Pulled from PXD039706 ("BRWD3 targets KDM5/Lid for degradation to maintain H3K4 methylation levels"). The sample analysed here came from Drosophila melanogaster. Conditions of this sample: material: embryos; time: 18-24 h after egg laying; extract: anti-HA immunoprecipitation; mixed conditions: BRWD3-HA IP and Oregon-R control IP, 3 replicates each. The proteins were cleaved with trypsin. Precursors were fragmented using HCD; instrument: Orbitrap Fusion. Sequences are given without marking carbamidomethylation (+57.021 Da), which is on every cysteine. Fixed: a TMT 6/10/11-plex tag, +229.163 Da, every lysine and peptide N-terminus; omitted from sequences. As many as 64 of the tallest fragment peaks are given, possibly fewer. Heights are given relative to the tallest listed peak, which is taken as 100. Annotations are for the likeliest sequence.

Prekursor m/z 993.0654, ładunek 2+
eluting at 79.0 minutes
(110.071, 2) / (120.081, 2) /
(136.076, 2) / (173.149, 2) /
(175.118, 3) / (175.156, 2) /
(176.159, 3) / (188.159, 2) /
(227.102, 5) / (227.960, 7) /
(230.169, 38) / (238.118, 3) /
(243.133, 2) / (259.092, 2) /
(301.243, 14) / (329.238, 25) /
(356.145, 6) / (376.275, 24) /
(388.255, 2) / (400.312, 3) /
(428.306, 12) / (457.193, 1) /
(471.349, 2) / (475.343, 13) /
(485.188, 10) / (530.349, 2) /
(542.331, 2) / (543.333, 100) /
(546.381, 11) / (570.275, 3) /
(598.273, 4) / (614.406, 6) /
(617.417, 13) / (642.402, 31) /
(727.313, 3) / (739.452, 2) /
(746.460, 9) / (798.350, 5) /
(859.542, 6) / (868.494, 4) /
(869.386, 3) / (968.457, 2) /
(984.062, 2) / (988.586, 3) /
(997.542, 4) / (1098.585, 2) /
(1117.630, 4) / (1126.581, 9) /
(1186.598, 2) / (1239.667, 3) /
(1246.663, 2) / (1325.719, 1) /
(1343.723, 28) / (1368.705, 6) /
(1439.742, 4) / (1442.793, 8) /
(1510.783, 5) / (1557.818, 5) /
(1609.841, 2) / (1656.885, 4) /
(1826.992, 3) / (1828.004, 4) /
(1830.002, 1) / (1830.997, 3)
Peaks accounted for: int PE = 227.102, intact tag = 230.169, int EI = 243.133, int EE = 259.092, a1+ = 301.243, b1+ = 329.238, int PEE = 356.145, y1+ = 376.275, a2+ = 400.312, b2+ = 428.306, y2+ = 475.343, int PEEE = 485.188, b3+ = 543.333, y3+ = 546.381, int PEEEI = 598.273, a4+ = 614.406, y4+ = 617.417, b4+ = 642.402, int PEEEIE = 727.313, b5+ = 739.452, y5+ = 746.460, y6+ = 859.542, b6+ = 868.494, precursor-H2O++ = 984.062, y7+ = 988.586, b7+ = 997.542, a8+ = 1098.585, y8+ = 1117.630, b8+ = 1126.581, b9+ = 1239.667, y9+ = 1246.663, y10-H2O+ = 1325.719, y10+ = 1343.723, b10+ = 1368.705, b11+ = 1439.742, y11+ = 1442.793, b12+ = 1510.783, y12+ = 1557.818, b13+ = 1609.841, y13+ = 1656.885
Suggested sequence: VVDVPEEEIEAAVK
Confidence in the match: near certain, 99%
PTMs: only the fixed ones | Elemental formula: C83[13C]8H151N17[15N]2O29 | Calculated monoisotopic mass: 1984.1134 Da | Mass error: +1.4 ppm | Matched intensity: 87% | Bond coverage: 13 of 13 | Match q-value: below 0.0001 | Protein match: Lethal (1) G0289, isoform D (l(1)G0289, A0ACD4DAV1)